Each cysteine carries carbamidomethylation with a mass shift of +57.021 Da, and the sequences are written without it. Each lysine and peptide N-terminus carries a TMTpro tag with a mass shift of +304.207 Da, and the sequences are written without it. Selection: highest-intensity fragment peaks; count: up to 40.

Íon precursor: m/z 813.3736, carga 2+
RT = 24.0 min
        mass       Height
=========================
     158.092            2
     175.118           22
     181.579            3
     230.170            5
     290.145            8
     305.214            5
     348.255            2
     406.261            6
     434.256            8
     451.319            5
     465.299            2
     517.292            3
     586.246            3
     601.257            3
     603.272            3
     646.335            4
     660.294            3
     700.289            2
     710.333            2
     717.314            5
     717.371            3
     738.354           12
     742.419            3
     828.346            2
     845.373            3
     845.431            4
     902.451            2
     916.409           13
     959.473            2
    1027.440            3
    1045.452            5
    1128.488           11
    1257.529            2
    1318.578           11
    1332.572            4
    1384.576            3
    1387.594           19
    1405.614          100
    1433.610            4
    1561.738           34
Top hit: EM(ox)EAQGGPSEDR (near certain)
Modified residues: oxidation on M2
Chemical formula: C58[13C]7H105N17[15N]2O27S
Calculated mass: 1624.7324 Da
Bonds covered: 9 of 11
Protein's organism: Mus musculus
Neutral mass: 1624.733 Da
Stretches of unproven order: P8-E10
Annotated peaks:
158.09: y1-NH3+
175.12: y1+
290.15: y2+
305.21: whole tag
406.26: a1+
434.26: b1+
517.29: b2-CH4SO+
586.25: y5-NH3+
603.27: y5+
646.34: b3-CH4SO+
660.29: y6+
700.29: y7-NH3+
710.33: b3+
717.31: y7+
717.37: b4-CH4SO+
828.35: y8-NH3+
845.37: y8+
845.43: b5-CH4SO+
902.45: b6-CH4SO+
916.41: y9+
959.47: b7-CH4SO+
1027.44: y10-H2O+
1045.45: y10+
1128.49: y11-CH4SO+
1318.58: b10-H2O+
1433.61: b11-H2O+

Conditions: Organism: Mus musculus. Conditions of this sample: material: chondrocytes; extract: total protein (unenriched); fraction: 11. Cleaved with trypsin. These spectra were measured on Orbitrap Fusion Lumos.